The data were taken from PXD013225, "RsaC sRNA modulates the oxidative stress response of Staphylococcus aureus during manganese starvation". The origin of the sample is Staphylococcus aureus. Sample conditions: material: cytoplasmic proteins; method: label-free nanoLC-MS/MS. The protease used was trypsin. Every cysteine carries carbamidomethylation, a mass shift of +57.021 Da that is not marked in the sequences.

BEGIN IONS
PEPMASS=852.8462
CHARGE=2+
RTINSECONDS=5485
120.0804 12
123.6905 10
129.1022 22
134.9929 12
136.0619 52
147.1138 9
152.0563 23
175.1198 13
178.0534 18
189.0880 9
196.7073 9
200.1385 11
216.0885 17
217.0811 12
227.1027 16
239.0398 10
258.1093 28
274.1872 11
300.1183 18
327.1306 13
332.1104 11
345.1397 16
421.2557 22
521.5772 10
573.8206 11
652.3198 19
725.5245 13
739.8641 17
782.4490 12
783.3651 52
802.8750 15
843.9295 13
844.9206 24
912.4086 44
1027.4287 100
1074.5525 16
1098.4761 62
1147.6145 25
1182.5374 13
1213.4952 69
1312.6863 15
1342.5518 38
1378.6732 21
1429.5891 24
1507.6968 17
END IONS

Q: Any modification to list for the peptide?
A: Yes. Modification list: deamidation on N8.

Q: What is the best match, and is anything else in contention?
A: SSTSEDAN(deam)EMCAFVR - 99%

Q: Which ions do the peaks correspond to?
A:
| m/z | ion |
|---|---|
| 120.0804 | immonium F |
| 175.1198 | y1 |
| 189.0880 | int ST |
| 217.0811 | int SE |
| 258.1093 | b3-18 |
| 274.1872 | y2 |
| 332.1104 | int SED |
| 345.1397 | b4-18 |
| 421.2557 | y3 |
| 652.3198 | y5 |
| 783.3651 | y6 |
| 912.4086 | y7 |
| 1027.4287 | y8 |
| 1098.4761 | y9 |
| 1213.4952 | y10 |
| 1342.5518 | y11 |
| 1429.5891 | y12 |

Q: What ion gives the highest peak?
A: The signal at m/z 1027.4287 corresponds to y8, namely the last 8 residues (NEMCAFVR), charge 1+.

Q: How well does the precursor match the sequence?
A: Since the calculated m/z is 852.8456, the error works out to +0.7 ppm.

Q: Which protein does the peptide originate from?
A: Triosephosphate isomerase (tpiA, P68823), residues 179 to 193 (shared; other genes: 3).